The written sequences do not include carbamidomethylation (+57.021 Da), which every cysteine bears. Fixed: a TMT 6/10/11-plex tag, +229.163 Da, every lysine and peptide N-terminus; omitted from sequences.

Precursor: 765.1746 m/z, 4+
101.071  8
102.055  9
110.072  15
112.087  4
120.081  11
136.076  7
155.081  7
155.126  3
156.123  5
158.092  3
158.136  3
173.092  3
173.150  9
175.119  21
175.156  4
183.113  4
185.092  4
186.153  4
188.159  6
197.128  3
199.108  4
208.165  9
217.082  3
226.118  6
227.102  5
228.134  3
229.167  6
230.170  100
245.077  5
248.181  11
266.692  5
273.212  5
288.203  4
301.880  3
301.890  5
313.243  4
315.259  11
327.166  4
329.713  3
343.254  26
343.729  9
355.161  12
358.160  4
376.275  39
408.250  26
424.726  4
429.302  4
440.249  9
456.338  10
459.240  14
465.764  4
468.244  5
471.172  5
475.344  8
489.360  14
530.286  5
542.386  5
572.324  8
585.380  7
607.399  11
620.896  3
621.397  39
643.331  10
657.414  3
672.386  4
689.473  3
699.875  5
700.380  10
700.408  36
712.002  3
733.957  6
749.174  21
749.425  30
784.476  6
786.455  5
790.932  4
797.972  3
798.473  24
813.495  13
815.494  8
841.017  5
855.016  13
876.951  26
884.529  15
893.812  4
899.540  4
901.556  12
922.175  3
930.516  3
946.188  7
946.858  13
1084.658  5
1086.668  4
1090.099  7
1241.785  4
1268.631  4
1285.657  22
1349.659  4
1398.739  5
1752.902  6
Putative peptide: LIEDLAKPGAELPEEDEAM(ox)KR
Confidence: 99%
PTMs: oxidation on M19; Molecular formula: C125[13C]12H228N29[15N]3O43S; Calculated mass: 3056.6672 Da; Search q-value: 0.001; Protein: Ryanodine receptor 2 (Ryr2, E9Q401); Position in protein: 3639-3659
Identified fragments: y1 at 175.119, y2²⁺ at 266.692, y5²⁺ at 440.249, y9 at 1349.659, b1 at 343.254, b2 at 456.338, b3 at 585.380, b4 at 700.408, b5 at 813.495, b6 at 884.529, b7 at 1241.785, b7²⁺ at 621.397, b10²⁺ at 733.957, b11²⁺ at 798.473, b12²⁺ at 855.016, b16²⁺ at 1090.099, y1-NH3 at 158.092, y5-CH4SO at 815.494, y5-CH4SO²⁺ at 408.250, y6-CH4SO at 930.516, y9-CH4SO at 1285.657, y10-CH4SO at 1398.739, y14-CH4SO at 1752.902, a1 at 315.259, precursor-CH4SO⁴⁺ at 749.174, int PGA at 226.118, int PGAE at 355.161, int IED at 358.160, int PGAEL at 468.244, int PEED at 471.172, int LAK at 542.386, int DLAK at 657.414, Imm-E at 102.055, Imm-R-NH3 at 112.087, cleaved tag at 230.170, precursor-CH4SO⁴⁺ iso1 at 749.425

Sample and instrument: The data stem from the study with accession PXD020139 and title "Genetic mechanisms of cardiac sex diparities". The sample material stems from Mus musculus. The sample: material: heart; mixed conditions: sexes and strains or genotypes in one TMT set; fraction: 3. Digest: trypsin. Instrument: Q Exactive HF; fragmentation: HCD.